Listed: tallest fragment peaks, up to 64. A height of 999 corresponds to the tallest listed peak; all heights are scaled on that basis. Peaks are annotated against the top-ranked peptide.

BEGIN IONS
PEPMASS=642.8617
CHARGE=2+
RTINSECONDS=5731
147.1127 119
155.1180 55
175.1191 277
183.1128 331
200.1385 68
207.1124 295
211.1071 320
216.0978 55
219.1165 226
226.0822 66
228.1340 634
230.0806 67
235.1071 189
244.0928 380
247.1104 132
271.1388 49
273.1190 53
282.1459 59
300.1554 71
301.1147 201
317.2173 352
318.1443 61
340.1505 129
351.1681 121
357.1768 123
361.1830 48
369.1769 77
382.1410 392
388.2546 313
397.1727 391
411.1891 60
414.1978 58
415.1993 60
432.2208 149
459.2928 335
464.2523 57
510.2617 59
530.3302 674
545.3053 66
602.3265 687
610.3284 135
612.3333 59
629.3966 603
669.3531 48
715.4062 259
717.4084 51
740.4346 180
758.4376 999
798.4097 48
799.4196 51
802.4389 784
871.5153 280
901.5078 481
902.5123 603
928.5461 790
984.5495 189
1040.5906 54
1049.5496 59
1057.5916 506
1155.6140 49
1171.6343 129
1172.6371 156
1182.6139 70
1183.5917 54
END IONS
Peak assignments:
758.44	y8
928.55	y10
530.33	y6
228.13	b2
629.40	y7
1057.59	y11
397.17	b4-NH3
244.09	internal-NE
317.22	y3
459.29	y5
211.11	b2-NH3
388.25	y4
871.52	y9
301.11	internal-NEG
740.43	y8-H2O
1172.64	y12 isotope
1171.63	y12
340.15	b3-NH3
357.18	b3
147.11	y1
300.16	internal-EGL
200.14	a2
226.08	internal-NE-H2O
282.15	internal-EGL-H2O
510.26	b5-NH3
414.20	b4
216.10	internal-NE-CO
271.14	internal-AAAG
Sequence: LNEGLEVAAAGLK - near certain, 99%
PTMs: none; Molecular formula: C56H97N15O19; Calculated mass: 1283.7085 Da; Error: +0.3 ppm; Cleavages seen: 11 of 12; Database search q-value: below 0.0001; Observed mass: 1283.709 Da
Looks chimeric with: AYM[Oxidation]VSLGIAADR (2+, m/z 641.83): y1 175.12, b2 235.11, y3 361.18, b3 382.14, y4 432.22, y5 545.31, y6 602.33, y7 715.41, y8 802.44, y9 901.51

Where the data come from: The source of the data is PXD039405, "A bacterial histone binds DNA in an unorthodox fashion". Sample conditions: organism: Bdellovibrio bacteriovorus; material: cells; extract: whole cell extract; method: Q Exactive, HCD, 120 min gradient. The protease used was trypsin. Fragmentation type: HCD.